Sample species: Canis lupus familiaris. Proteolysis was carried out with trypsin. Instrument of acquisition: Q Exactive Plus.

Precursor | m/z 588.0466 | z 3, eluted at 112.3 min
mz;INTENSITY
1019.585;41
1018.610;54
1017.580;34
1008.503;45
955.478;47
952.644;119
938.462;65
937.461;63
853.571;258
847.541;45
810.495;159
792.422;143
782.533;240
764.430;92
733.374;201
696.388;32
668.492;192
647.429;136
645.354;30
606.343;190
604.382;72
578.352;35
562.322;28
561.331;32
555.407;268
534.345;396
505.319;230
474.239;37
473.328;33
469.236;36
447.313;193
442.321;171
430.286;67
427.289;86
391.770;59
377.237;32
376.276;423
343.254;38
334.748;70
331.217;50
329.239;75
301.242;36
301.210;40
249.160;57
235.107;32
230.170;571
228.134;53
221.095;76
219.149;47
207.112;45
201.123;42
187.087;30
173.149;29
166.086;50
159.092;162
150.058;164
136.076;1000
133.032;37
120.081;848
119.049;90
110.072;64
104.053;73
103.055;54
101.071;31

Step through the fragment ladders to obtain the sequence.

The neutral mass calculated from the precursor m/z 588.0466 and charge 3+ is 1761.118 Da.

From the C-terminus, the y series, with water plus one proton (19.018) as its origin:
y1 376.276: +357.258 = K(+229.16)
y2 447.313: +71.037 = A
y3 534.345: +87.032 = S
y4 647.429: +113.084 = L/I
y5 810.495: +163.066 = Y
How far from the last y ion to MH+? 951.63 = an unread stretch

b ladder, read from the N-terminal end, beginning with a proton (1.007):
b1 343.254: +342.247 = L/I with the terminal +229.16
b2 442.321: +99.067 = V
b3 555.407: +113.086 = L/I
b4 668.492: +113.085 = L/I
b5 782.533: +114.041 = N
b6 853.571: +71.038 = A
b7 952.644: +99.073 = V

[TMT6plex]-LVLLNAVYLSAK[TMT6plex] matches; calculated mass 1761.117 Da. These steps cannot tell L from I.

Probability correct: 99%
Annotated peaks: [(136.076, "imm(Y)"), (201.123, "int LS"), (228.134, "int LN"), (230.170, "cleaved tag"), (343.254, "b1"), (376.276, "y1"), (430.286, "y2-NH3"), (442.321, "b2"), (447.313, "y2"), (534.345, "y3"), (555.407, "b3"), (647.429, "y4"), (668.492, "b4"), (782.533, "b5"), (810.495, "y5"), (853.571, "b6"), (952.644, "b7")]